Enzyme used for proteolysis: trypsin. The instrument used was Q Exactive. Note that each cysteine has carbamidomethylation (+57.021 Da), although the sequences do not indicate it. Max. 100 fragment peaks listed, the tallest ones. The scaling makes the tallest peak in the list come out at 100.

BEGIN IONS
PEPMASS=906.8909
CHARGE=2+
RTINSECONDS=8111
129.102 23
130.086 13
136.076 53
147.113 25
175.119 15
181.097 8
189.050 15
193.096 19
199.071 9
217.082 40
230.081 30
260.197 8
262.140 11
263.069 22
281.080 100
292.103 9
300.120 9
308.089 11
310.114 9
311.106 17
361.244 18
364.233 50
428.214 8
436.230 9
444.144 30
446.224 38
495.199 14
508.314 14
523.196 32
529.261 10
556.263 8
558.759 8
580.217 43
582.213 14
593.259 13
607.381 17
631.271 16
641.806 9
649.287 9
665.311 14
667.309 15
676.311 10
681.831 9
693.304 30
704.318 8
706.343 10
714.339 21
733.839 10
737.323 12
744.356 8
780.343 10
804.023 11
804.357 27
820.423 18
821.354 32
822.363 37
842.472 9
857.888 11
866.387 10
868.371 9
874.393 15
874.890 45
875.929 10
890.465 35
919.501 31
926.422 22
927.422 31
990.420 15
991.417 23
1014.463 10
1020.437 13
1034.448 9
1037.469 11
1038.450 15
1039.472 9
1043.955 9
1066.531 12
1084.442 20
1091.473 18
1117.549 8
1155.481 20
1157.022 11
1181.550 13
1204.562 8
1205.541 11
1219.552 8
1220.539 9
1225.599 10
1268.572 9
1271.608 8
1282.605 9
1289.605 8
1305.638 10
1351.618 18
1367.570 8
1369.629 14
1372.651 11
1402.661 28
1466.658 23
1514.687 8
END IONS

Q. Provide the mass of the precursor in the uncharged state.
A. It comes to 1811.767 Da, via (m/z − 1.00728) × 2.

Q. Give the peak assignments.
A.
281.080  y2
444.144  y3
364.233  b3
820.423  b7
919.501  b8
1066.531  b9
1181.550  b10
1282.605  b11
641.806  b11++
1369.629  b12
217.082  y2-CH4SO
263.069  y2-H2O
1117.549  b10-CH4SO
1305.638  b12-CH4SO
1351.618  b12-H2O
676.311  b12-H2O++
1514.687  b13-H2O
874.890  parent-CH4SO++
556.263  int PETEV
136.076  immonium Y

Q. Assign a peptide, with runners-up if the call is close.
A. LLHPETEVM(ox)DTSYM(ox)D (confident)

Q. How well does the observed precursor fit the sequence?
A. The theoretical m/z is 906.8870, which gives an error of +4.3 ppm.

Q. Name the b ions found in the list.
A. b3, b7, b8, b9, b10, b11 and b12.

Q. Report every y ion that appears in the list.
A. y2 and y3.

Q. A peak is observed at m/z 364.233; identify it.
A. The m/z 364.233 peak is b3, meaning the first 3 residues (LLH), charge 1+.